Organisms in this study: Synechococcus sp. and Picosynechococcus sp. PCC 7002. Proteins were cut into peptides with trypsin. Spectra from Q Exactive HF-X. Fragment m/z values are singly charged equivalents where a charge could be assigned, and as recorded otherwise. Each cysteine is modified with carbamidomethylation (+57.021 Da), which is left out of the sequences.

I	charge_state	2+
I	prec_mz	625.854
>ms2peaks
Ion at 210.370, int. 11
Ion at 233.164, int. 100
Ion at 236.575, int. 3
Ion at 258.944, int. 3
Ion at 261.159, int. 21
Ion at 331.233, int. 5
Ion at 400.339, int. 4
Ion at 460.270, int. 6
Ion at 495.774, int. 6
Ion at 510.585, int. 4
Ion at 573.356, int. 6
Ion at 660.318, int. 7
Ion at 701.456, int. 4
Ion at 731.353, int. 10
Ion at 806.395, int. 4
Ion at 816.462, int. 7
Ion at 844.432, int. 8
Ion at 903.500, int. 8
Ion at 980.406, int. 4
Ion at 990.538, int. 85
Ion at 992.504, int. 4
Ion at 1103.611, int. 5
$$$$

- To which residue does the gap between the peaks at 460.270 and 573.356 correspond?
  It works out to 113.086, which fits leucine or isoleucine (L/I) (residue mass 113.084).

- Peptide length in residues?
  It has 11 residues.

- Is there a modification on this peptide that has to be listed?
  No, none.

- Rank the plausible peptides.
  #1 FISSDKLEALK (prob. 99%)

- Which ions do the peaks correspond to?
  331.233 y3+, 460.270 y4+, 573.356 y5+, 701.456 y6+, 816.462 y7+, 903.500 y8+, 990.538 y9+, 495.774 y9++, 1103.611 y10+, 261.159 b2+, 660.318 b6-H2O+, 233.164 a2+

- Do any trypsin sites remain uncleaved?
  1 left uncut: after K6.

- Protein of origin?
  C-phycocyanin subunit beta (cpcB, P03944, Picosynechococcus sp.), residues 18 to 28.

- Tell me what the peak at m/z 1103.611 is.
  The m/z 1103.611 peak is y10+, meaning the last 10 residues (ISSDKLEALK), charge 1+.